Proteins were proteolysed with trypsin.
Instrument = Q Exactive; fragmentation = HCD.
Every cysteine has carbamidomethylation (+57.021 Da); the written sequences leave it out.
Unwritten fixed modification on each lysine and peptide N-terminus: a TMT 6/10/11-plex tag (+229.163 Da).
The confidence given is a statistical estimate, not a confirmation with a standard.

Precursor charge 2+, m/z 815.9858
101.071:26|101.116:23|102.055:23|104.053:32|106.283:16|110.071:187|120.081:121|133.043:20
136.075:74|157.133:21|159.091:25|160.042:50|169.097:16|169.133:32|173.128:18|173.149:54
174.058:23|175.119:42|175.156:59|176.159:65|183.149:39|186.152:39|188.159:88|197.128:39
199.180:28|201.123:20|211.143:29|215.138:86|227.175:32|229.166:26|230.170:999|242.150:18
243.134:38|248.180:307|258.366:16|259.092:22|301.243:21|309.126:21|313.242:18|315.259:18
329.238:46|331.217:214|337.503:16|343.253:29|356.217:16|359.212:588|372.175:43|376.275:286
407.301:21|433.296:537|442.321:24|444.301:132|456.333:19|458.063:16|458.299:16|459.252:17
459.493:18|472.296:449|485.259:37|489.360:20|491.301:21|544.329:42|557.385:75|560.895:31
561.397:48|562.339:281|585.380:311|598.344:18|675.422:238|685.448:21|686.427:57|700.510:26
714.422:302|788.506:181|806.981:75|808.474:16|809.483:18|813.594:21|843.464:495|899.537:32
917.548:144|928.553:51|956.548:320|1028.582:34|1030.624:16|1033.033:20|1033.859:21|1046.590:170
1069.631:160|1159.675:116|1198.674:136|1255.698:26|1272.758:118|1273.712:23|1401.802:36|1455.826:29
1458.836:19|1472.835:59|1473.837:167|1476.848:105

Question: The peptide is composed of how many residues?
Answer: Number of residues: 10.

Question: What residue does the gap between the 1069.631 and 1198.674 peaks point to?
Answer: The residue matching the gap of 129.043 is glutamate (E), residue mass 129.043.

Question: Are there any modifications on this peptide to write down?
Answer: No, none to report.

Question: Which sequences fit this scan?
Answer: ELLEELLEGK (firm)

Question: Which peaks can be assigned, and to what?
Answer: 102.055 E immonium, 199.180 internal LL-CO, 215.138 internal LE-CO, 227.175 internal LL, 230.170 tag ion, 243.134 internal LE, 259.092 internal EE, 331.217 a_1, 356.217 internal LLE, 359.212 b_1, 372.175 internal LEE, 376.275 y_1, 433.296 y_2, 444.301 a_2, 472.296 b_2, 485.259 internal LLEE, 544.329 y_3-H2O, 557.385 a_3, 562.339 y_3, 585.380 b_3, 675.422 y_4, 686.427 a_4, 714.422 b_4, 788.506 y_5, 806.981 p-H2O++, 843.464 b_5, 899.537 y_6-H2O, 917.548 y_6, 928.553 a_6, 956.548 b_6, 1028.582 y_7-H2O, 1046.590 y_7, 1069.631 b_7, 1159.675 y_8, 1198.674 b_8, 1255.698 b_9, 1272.758 y_9

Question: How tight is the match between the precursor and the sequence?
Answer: Against the calculated m/z of 815.9870, the error is -1.5 ppm.